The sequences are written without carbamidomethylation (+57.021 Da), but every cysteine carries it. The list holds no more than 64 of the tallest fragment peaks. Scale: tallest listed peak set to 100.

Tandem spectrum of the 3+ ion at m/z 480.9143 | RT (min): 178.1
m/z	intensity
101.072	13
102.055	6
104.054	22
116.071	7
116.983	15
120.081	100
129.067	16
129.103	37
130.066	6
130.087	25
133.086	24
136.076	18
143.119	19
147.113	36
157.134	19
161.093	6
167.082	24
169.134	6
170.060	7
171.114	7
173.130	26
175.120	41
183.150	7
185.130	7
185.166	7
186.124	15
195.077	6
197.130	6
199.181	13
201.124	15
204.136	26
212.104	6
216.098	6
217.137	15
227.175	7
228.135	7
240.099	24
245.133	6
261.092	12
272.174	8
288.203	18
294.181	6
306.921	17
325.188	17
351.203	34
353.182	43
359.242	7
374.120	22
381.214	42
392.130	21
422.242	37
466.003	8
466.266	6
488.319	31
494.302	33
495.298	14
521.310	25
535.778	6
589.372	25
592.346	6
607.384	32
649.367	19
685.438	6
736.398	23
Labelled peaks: a1 at 102.055; imm(M) at 104.054; imm(F) at 120.081; y1-H2O at 129.103; y1-NH3 at 130.087; y1 at 147.113; y2-H2O at 186.124; y2 at 204.136; internal SGA at 216.098; internal GAV at 228.135; b2 at 261.092; y7^2 at 325.188; y3 at 351.203; b3-H2O at 374.120; b3 at 392.130; y4 at 422.242; y5 at 521.310; y6 at 592.346; y7 at 649.367; y8 at 736.398
ID: EMMLVTSGAVAFGK
Confidence: 99%
PTMs: none
Chemical formula: C63H105N15O19S2
Matched intensity: 42%
Bond coverage: 10 of 13
Residues whose order the peaks leave open: E1-M2, L4-T6

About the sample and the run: Organism: Homo sapiens. Conditions of this sample: material: colorectal tissue, microdissected cells (FFPE); clinical group: cancer. Protein cleavage by trypsin. The method of fragmentation was HCD.